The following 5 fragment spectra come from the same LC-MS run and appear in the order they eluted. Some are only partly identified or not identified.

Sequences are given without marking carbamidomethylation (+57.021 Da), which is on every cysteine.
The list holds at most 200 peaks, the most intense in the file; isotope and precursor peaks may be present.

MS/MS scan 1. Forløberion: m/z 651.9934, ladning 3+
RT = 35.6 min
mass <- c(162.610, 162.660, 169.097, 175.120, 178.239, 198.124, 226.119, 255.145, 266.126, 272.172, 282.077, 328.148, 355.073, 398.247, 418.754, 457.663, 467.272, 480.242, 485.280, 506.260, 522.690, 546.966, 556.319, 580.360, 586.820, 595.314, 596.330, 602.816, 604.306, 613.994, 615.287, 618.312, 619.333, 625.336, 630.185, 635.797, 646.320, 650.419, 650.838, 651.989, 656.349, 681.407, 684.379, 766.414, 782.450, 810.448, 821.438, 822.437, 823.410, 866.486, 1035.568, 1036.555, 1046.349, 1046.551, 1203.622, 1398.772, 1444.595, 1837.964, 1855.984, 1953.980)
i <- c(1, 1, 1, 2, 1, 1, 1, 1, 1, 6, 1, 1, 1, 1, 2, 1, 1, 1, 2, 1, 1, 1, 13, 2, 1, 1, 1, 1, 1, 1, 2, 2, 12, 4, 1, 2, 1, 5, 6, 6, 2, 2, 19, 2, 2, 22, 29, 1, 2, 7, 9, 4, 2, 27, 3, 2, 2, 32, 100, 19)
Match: RQLS[Phospho]LTEPQHQANVPR
Confidence in the match: fairly confident
Peak labels: y1 (175.120) | int PQ-CO (198.124) | int PQ (226.119) | y2-NH3 (255.145) | int QH (266.126) | y2 (272.172) | int TEP (328.148) | b3 (398.247) | b4-H3PO4 (467.272) | y4 (485.280) | y5 (556.319) | b5-H3PO4 (580.360) | b10-H3PO4²⁺ (586.820) | parent-H3PO4³⁺ (619.333) | b10²⁺ (635.797) | parent-NH3³⁺ (646.320) | parent³⁺ (651.989) | b6-H3PO4 (681.407) | y6 (684.379) | b7-H3PO4 (810.448) | y7 (821.438) | y7 isotope (822.437) | b9-H3PO4 (1035.568) | y9 (1046.551)

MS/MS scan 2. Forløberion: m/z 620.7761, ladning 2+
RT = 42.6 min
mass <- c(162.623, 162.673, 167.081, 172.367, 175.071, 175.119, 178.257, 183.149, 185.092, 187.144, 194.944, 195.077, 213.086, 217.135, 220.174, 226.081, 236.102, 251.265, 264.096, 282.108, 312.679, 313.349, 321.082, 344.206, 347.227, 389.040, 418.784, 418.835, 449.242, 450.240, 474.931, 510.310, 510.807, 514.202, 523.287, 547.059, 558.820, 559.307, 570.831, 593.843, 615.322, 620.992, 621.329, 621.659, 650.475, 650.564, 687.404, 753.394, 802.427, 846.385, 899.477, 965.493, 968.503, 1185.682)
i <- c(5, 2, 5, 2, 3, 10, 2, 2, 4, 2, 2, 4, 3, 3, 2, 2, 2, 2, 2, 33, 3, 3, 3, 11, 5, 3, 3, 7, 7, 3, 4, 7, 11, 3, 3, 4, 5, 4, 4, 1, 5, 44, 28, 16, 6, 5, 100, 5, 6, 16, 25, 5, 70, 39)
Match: SSS[Phospho]PDPSGVSLK
Confidence in the match: fairly confident
Peak labels: int PS-H2O (167.081) | b2 (175.071) | int PS (185.092) | int PD (213.086) | y7²⁺ (344.206) | y3 (347.227) | y9²⁺ (450.240) | y7 (687.404) | y8 (802.427) | y9 (899.477) | y10-H3PO4 (968.503)

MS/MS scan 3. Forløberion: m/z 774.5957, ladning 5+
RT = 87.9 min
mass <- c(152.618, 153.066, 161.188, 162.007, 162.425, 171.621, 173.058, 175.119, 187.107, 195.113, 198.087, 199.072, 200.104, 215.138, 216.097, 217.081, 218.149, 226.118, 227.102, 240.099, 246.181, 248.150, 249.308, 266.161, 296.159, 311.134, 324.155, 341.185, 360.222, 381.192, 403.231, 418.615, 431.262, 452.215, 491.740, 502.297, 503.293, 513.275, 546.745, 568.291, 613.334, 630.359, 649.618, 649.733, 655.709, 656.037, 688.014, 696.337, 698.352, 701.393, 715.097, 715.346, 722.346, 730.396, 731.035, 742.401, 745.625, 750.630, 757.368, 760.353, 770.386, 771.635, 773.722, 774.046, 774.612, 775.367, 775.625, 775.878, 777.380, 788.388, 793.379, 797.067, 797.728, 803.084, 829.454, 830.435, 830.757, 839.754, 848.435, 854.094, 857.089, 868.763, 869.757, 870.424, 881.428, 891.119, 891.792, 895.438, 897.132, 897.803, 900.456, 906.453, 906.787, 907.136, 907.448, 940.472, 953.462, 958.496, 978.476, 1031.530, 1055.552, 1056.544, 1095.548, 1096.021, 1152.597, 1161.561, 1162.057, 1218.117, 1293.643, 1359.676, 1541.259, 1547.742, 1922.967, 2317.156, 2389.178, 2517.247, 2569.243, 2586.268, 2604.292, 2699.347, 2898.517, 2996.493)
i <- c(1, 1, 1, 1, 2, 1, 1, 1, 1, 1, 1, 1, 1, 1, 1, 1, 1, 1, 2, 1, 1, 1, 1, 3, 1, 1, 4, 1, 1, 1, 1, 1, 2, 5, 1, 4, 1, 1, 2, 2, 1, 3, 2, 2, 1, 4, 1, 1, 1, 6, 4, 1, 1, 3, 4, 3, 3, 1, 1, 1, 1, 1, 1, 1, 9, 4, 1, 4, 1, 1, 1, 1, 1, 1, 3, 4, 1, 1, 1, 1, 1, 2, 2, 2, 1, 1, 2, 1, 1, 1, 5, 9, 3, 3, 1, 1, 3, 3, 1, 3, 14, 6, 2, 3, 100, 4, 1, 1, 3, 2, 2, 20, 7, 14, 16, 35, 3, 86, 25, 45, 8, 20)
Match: HKDASAEVASYRPVIDALHEQAQSLPPEQAQAANVK
Confidence in the match: fairly confident
Peak labels: int PP (195.113) | int QS-H2O (198.087) | int QA (200.104) | int QS (216.097) | int PE (227.102) | y2 (246.181) | b2-H2O (248.150) | b2 (266.161) | int PPE (324.155) | y3 (360.222) | b3 (381.192) | y4 (431.262) | int PPEQ (452.215) | y5 (502.297) | y11-NH3²⁺ (568.291) | y6-NH3 (613.334) | y6 (630.359) | y7 (701.393) | b22³⁺ (797.067) | y8 (829.454) | b23³⁺ (839.754) | b24³⁺ (868.763) | b25³⁺ (906.453) | b25³⁺ isotope (906.787) | y9-H2O (940.472) | y9 (958.496) | b10-H2O (978.476) | y10 (1055.552) | b20²⁺ (1095.548) | y11 (1152.597) | b24-H2O²⁺ (1293.643) | b22 (2389.178) | b23 (2517.247) | b24-H2O (2586.268) | b24 (2604.292) | b25-H2O (2699.347)

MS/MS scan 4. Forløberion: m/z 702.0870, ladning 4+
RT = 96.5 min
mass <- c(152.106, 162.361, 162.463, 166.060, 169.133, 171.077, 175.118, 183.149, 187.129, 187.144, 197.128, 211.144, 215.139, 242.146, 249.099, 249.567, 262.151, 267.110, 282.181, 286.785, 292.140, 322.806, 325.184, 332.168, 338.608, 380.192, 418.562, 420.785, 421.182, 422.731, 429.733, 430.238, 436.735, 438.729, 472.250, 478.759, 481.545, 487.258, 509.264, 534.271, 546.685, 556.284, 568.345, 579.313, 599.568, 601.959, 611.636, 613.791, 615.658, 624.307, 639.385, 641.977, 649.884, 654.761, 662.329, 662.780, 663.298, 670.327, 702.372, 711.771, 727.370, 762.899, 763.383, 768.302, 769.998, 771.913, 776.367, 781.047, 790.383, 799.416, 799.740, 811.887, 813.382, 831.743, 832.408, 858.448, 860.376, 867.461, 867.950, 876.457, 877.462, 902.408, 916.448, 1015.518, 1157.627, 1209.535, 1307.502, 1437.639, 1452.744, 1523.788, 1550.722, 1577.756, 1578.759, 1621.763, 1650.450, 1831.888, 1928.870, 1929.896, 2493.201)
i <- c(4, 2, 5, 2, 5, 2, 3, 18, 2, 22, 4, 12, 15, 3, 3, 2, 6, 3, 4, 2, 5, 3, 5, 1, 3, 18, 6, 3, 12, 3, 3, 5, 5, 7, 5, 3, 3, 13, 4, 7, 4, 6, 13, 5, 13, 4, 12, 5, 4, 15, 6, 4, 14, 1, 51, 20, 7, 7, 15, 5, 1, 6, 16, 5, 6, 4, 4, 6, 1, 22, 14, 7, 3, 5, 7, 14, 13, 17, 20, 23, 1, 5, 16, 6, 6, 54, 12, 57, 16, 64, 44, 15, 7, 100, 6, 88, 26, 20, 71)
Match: LTPGHELQPLALIDARPCS[Phospho]RAS[Phospho]SR
Confidence in the match: leaning
Competing matches: LTPGHELQPLALIDARPCS[Phospho]RASS[Phospho]R - doubtful; LTPGHELQPLALIDARPCSRAS[Phospho]S[Phospho]R - doubtful
Too few site-determining ions to place the modification firmly.
Peak labels for the first candidate: y1 (175.118) | int PL-CO (183.149) | a2 (187.144) | b2-H2O (197.128) | int PL (211.144) | b2 (215.139) | int HE-H2O (249.099) | y2 (262.151) | int HE (267.110) | int PLA (282.181) | int PGH (292.140) | int HEL (380.192) | int PGHE (421.182) | b8-H2O²⁺ (429.733) | b8²⁺ (438.729) | b9²⁺ (487.258) | b11²⁺ (579.313) | int PGHELQ (662.329) | y11-H3PO4²⁺ (662.780) | y11²⁺ (711.771) | y12²⁺ (768.302) | b8-H2O (858.448) | y14²⁺ (860.376) | b8 (876.457) | b8 isotope (877.462) | y16-H3PO4²⁺ (916.448) | b11 (1157.627) | y10-H3PO4 (1209.535) | y10 (1307.502) | y12-H3PO4 (1437.639) | y13-H3PO4 (1550.722) | y14-H3PO4 (1621.763) | y16-H3PO4 (1831.888) | y22-H3PO4 (2493.201)

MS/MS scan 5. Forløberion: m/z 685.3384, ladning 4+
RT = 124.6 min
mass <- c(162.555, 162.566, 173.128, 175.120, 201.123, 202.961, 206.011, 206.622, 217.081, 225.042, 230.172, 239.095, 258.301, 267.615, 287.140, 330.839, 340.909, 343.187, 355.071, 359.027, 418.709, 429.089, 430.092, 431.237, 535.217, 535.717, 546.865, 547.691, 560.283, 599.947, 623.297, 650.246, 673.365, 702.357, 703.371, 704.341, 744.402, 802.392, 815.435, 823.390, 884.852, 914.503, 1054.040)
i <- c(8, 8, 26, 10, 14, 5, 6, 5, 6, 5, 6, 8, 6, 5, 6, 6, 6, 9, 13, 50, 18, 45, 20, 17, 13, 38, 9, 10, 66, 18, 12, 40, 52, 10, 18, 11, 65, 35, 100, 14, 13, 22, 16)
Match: RWS[Phospho]FDKPGEEEKAAIVAALEQAGR
Confidence in the match: fairly confident
Peak labels: y1 (175.120) | b2 (343.187) | y4 (431.237) | y5 (560.283) | y6 (673.365) | y7 (744.402) | b6-H3PO4 (802.392) | y8 (815.435) | y9 (914.503)

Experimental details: Sampled organism(s): Carassius carassius. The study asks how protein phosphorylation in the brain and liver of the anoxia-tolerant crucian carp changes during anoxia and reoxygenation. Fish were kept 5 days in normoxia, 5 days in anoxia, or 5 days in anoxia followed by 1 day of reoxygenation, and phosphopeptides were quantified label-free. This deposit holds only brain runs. Experimental condition: material: brain; extract: phosphopeptides (TiO2 enrichment). Protease: trypsin. Spectrometer: Q Exactive.